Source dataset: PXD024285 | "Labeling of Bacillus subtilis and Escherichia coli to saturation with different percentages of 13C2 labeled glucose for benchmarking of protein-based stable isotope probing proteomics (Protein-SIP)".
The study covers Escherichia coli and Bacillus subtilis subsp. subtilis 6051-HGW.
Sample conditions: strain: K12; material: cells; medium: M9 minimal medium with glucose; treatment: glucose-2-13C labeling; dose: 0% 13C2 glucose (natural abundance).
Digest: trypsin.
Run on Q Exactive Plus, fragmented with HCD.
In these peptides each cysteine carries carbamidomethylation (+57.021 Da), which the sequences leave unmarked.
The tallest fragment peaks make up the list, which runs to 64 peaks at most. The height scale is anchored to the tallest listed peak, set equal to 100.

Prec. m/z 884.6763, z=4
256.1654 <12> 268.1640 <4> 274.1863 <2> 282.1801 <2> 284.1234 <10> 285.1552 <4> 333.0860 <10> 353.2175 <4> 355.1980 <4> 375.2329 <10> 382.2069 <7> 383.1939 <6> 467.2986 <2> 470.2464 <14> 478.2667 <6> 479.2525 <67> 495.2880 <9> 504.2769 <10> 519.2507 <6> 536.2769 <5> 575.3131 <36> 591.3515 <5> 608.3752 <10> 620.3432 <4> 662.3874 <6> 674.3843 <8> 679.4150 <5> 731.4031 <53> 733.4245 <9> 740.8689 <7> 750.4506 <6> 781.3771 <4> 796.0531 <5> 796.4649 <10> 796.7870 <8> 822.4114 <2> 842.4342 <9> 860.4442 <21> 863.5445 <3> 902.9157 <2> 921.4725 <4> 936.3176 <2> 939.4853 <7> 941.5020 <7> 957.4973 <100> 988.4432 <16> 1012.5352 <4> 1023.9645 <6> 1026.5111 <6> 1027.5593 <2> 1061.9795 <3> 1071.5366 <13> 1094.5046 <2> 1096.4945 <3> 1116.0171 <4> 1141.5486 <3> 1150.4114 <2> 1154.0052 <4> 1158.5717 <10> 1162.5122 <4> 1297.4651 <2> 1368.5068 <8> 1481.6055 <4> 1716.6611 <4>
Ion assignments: 274.1863: y2+, 375.2329: y3+, 504.2769: y4+, 575.3131: y5+, 674.3843: y6+, 731.4031: y7+, 860.4442: y8+, 957.4973: y9+, 479.2525: y9++, 1071.5366: y10+, 536.2769: y10++, 1158.5717: y11+, 256.1654: b3+, 353.2175: b4+, 750.4506: b8+, 1116.0171: b21++, 842.4342: y8-H2O+, 939.4853: y9-H2O+, 470.2464: y9-H2O++, 1141.5486: y11-NH3+, 620.3432: b7-NH3+, 733.4245: b8-NH3+, 268.1640: internal-PLG, 282.1801: internal-LAP, 284.1234: internal-PEG, 285.1552: internal-LGN, 333.0860: internal-CGD, 382.2069: internal-PLGN, 383.1939: internal-PEGV, 495.2880: internal-PLGNL, 608.3752: internal-PLGNLI
Possible identities:
1. ALAPLGNLIAFDVHSTDYCGDFSNPEGVAETVR, 90%
Theoretical neutral mass: 3534.6725 Da; Intensity explained: 75%; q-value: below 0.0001; From protein: dTDP-4-dehydrorhamnose reductase (rfbD, P37760); Precursor neutral mass: 3534.676 Da; Order taken from the database: A1-A3, L5-L8, I9-D21, V32-R33